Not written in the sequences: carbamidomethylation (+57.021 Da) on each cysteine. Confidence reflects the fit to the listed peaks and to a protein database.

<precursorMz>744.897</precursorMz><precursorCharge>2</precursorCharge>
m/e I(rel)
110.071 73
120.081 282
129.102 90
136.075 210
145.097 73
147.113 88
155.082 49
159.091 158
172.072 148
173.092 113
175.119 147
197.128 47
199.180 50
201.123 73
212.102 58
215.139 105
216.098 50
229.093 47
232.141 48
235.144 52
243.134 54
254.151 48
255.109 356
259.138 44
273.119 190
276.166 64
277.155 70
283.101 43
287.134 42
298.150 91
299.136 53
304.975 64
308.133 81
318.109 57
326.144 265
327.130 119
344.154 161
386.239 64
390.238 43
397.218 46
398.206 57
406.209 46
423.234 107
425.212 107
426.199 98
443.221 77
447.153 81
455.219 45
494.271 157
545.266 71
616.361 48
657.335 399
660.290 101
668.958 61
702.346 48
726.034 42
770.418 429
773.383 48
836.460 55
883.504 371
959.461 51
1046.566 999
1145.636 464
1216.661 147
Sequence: GNTAVYLLYAFTR (0.99)
PTMs: none
Molecular formula: C70H105N17O19
Matched intensity: 73%
Marked peaks: 175.119 -> y1, 276.166 -> y2, 423.234 -> y3, 494.271 -> y4, 657.335 -> y5, 770.418 -> y6, 883.504 -> y7, 1046.566 -> y8, 1145.636 -> y9, 1216.661 -> y10, 172.072 -> b2, 273.119 -> b3, 344.154 -> b4, 443.221 -> b5, 259.138 -> y2-NH3, 406.209 -> y3-NH3, 255.109 -> b3-H2O, 326.144 -> b4-H2O, 327.130 -> b4-NH3, 425.212 -> b5-H2O, 426.199 -> b5-NH3, 702.346 -> b7-NH3, 145.097 -> internal TA-CO, 155.082 -> internal TA-H2O, 173.092 -> internal TA, 216.098 -> internal NT, 277.155 -> internal YL, 287.134 -> internal NTA, 390.238 -> internal YLL, 120.081 -> immonium F, 136.075 -> immonium Y

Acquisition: Proteins were proteolysed with trypsin. The spectra come from Q Exactive HF-X, and fragmentation was by HCD.